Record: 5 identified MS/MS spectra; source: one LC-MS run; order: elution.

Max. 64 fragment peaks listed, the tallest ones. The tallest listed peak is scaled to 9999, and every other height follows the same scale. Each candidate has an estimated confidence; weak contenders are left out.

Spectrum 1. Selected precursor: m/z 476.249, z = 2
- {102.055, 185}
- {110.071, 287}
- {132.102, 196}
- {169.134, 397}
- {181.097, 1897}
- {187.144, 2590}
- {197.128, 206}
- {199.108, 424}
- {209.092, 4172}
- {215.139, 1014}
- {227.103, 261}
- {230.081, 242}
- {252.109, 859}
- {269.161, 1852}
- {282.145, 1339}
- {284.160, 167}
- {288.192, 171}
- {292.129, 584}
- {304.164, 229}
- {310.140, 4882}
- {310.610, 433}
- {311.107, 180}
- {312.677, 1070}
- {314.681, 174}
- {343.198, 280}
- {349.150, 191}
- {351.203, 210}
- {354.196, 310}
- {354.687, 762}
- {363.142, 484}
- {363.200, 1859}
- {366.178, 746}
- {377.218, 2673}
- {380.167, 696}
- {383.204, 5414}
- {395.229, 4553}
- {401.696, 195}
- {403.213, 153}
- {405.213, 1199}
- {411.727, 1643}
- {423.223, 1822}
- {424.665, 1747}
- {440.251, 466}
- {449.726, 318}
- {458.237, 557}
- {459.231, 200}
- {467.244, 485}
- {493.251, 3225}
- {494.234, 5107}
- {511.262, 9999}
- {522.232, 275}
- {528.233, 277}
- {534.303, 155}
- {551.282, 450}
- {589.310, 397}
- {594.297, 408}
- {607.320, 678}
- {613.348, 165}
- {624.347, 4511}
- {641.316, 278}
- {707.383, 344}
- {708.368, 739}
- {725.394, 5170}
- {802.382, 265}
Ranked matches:
- EPTLQNHL (99%)
PTMs: none
Elemental formula: C41H66N12O14
Cleavages seen: 7 of 7
Order not shown by the fragments: none
Annotation: a1 = 102.055 | imm H = 110.071 | y1 = 132.102 | int. TL-CO = 187.144 | int. TL-H2O = 197.128 | a2 = 199.108 | b2-H2O = 209.092 | int. TL = 215.139 | b2 = 227.103 | int. NH = 252.109 | y2 = 269.161 | y5-NH3 2+ = 304.164 | b3-H2O = 310.140 | y5 2+ = 312.677 | int. TLQ = 343.198 | y6-H2O 2+ = 354.196 | y6-NH3 2+ = 354.687 | y6 2+ = 363.200 | y3-NH3 = 366.178 | int. QNH = 380.167 | y3 = 383.204 | b7-H2O 2+ = 401.696 | y7-NH3 2+ = 403.213 | y7 2+ = 411.727 | b4-H2O = 423.223 | int. PTLQ = 440.251 | parent-H2O 2+ = 467.244 | y4-H2O = 493.251 | y4-NH3 = 494.234 | y4 = 511.262 | b5-H2O = 551.282 | y5-NH3 = 607.320 | y5 = 624.347 | y6-H2O = 707.383 | y6-NH3 = 708.368 | y6 = 725.394 | b7-H2O = 802.382

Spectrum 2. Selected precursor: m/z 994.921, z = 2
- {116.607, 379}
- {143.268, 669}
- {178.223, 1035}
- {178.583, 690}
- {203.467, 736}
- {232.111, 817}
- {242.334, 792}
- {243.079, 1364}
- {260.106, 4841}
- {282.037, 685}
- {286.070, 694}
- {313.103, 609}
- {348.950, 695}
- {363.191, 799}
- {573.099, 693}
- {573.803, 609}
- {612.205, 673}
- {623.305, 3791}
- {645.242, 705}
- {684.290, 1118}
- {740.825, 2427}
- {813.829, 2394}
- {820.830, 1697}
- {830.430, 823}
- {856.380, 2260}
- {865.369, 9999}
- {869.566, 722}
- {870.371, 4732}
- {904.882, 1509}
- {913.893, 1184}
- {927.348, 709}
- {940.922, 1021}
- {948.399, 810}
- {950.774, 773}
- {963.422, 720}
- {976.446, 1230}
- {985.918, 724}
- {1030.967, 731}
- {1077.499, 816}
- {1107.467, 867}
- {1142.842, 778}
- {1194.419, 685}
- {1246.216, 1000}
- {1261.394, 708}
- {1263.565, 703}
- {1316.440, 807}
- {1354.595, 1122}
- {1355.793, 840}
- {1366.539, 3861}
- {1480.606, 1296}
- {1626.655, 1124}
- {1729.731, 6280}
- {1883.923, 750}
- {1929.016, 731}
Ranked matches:
- VC(cam)PDYNYHSETPYLSSG (90%)
PTMs: carbamidomethylation on C2
Elemental formula: C87H121N21O31S
Cleavages seen: 7 of 16
Order not shown by the fragments: V1-C2, P3-Y5, N6-Y7, H8-T11, P12-Y13, S16-G17
Annotation: a2 = 232.111 | b2 = 260.106 | y4 = 363.191 | y6 = 623.305 | b13 2+ = 813.829 | y15-H2O 2+ = 856.380 | y15 2+ = 865.369 | b14 2+ = 870.371 | b15-H2O 2+ = 904.882 | b15 2+ = 913.893 | b16-H2O 2+ = 948.399 | parent-H2O 2+ = 985.918 | y10 = 1077.499 | y12 = 1354.595 | b11 = 1366.539 | b13 = 1626.655 | y15 = 1729.731

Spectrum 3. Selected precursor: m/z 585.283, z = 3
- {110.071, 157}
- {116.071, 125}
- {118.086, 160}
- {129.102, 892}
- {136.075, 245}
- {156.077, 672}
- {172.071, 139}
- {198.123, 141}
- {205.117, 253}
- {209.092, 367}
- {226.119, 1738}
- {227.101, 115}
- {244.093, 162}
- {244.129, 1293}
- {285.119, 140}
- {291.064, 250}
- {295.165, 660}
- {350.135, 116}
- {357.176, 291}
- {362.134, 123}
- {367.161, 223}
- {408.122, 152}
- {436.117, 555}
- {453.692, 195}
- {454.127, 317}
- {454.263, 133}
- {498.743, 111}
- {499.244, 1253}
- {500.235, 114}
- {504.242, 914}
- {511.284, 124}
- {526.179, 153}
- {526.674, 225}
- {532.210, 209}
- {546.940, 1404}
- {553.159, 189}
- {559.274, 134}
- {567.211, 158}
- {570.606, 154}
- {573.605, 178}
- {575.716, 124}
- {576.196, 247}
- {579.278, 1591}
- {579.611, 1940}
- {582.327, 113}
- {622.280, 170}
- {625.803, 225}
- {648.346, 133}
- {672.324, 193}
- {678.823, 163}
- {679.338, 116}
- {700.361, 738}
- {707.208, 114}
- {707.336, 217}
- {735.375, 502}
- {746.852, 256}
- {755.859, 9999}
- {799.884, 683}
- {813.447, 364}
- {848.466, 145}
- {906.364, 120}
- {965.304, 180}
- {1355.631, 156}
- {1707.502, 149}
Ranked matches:
- DKPYNC(cam)QISHLLEH (99%)
PTMs: carbamidomethylation on C6
Elemental formula: C76H116N22O24S
Cleavages seen: 11 of 13
Order not shown by the fragments: N5-Q7
Annotation: imm H = 110.071 | imm Y = 136.075 | y1 = 156.077 | b2-H2O = 226.119 | b2-NH3 = 227.101 | b2 = 244.129 | y2 = 285.119 | b7 2+ = 453.692 | b4 = 504.242 | y4 = 511.284 | y13 3+ = 546.940 | parent-H2O 3+ = 579.278 | parent-NH3 3+ = 579.611 | b10 2+ = 622.280 | y10 2+ = 625.803 | y5 = 648.346 | b11 2+ = 678.823 | y11 2+ = 707.336 | y6 = 735.375 | y12-H2O 2+ = 746.852 | y12 2+ = 755.859 | b13 2+ = 799.884 | y7 = 848.466

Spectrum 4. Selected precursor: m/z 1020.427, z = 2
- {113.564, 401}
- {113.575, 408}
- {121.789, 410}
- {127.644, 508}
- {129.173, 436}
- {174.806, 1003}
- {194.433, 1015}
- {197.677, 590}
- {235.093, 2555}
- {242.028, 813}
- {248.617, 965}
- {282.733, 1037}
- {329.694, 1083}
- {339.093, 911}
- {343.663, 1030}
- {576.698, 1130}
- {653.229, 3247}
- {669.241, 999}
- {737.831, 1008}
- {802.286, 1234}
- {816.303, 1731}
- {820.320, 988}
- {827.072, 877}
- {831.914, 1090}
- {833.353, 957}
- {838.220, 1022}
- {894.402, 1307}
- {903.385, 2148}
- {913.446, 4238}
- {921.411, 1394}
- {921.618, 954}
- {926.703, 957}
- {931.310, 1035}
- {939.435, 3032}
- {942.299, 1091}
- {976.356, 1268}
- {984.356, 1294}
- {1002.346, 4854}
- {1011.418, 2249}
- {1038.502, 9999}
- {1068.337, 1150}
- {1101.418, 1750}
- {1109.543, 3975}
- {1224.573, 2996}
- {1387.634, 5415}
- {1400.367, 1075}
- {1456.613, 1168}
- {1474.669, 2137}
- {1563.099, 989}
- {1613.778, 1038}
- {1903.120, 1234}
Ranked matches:
- HPC(cam)SLGSSLVADYSDSESE (90%)
PTMs: carbamidomethylation on C3
Elemental formula: C83H126N22O36S
Cleavages seen: 7 of 18
Order not shown by the fragments: H1-L9, D15-E17, S18-E19
Annotation: y2 = 235.093 | y6 = 653.229 | b14 2+ = 737.831 | y7 = 816.303 | b17 2+ = 903.385 | b9-H2O = 921.411 | y8 = 931.310 | b9 = 939.435 | y9-H2O = 984.356 | y9 = 1002.346 | parent-H2O 2+ = 1011.418 | b10 = 1038.502 | y10 = 1101.418 | b11 = 1109.543 | b12 = 1224.573 | b13 = 1387.634 | b14 = 1474.669

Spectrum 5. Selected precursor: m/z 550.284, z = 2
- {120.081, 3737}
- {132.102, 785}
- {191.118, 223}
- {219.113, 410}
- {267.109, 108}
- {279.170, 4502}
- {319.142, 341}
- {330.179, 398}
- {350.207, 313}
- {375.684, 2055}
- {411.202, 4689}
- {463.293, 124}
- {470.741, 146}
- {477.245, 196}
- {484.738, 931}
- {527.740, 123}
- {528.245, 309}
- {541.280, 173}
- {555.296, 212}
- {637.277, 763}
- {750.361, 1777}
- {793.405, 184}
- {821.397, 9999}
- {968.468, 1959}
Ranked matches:
- HEPLC(cam)LAFL (99%)
PTMs: carbamidomethylation on C5
Elemental formula: C51H78N12O13S
Cleavages seen: 6 of 8
Order not shown by the fragments: H1-E2, P3-L4
Annotation: imm F = 120.081 | y1 = 132.102 | int. AF-CO = 191.118 | int. AF = 219.113 | b2 = 267.109 | y2 = 279.170 | b5 2+ = 319.142 | y3 = 350.207 | b6 2+ = 375.684 | b7 2+ = 411.202 | y4 = 463.293 | b4 = 477.245 | b8 2+ = 484.738 | parent-H2O 2+ = 541.280 | int. PLC(cam)LA = 555.296 | b5 = 637.277 | b6 = 750.361 | a7 = 793.405 | b7 = 821.397 | b8 = 968.468

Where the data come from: Recorded for this sample: run type: standard. The fragments were produced by HCD. Source: synthetic peptides.